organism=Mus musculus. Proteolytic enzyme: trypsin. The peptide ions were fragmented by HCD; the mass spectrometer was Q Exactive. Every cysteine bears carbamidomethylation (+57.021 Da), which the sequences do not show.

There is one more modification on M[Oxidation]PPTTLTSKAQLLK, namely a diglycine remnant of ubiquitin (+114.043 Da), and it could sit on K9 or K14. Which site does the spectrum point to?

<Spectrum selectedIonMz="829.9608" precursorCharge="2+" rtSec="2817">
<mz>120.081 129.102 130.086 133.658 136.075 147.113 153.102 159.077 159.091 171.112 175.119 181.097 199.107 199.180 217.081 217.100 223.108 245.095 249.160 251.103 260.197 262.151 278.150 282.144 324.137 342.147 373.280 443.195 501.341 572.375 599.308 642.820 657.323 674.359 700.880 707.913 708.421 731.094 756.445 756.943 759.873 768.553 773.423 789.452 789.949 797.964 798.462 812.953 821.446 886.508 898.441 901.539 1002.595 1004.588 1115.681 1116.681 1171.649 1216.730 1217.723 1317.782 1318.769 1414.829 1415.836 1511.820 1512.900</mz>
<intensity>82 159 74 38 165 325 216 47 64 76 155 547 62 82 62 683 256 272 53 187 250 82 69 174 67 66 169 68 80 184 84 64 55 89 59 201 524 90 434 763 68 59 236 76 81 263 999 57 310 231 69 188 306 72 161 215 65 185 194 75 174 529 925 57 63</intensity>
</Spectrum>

The site is K9, that is, M[Oxidation]PPTTLTSK[GG]AQLLK. A fit to y1 at 147.113, y2 at 260.197 and y5 at 572.375 is obtained with K9 and not with K14.

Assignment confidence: 0.99
Ion assignments:
147.113 y1
260.197 y2
373.280 y3
501.341 y4
572.375 y5
901.539 y7
1002.595 y8
1115.681 y9
1216.730 y10
1317.782 y11
1414.829 y12
707.913 y12(2+)
756.445 y13(2+)
245.095 b2
342.147 b3
443.195 b4
657.323 b6
129.102 y1-H2O
130.086 y1-NH3
181.097 b2-CH4SO
278.150 b3-CH4SO
324.137 b3-H2O
217.100 a2
797.964 parent-CH4SO(2+)
821.446 parent-NH3(2+)
756.943 y13(2+)+i
1116.681 y9+i
1217.723 y10+i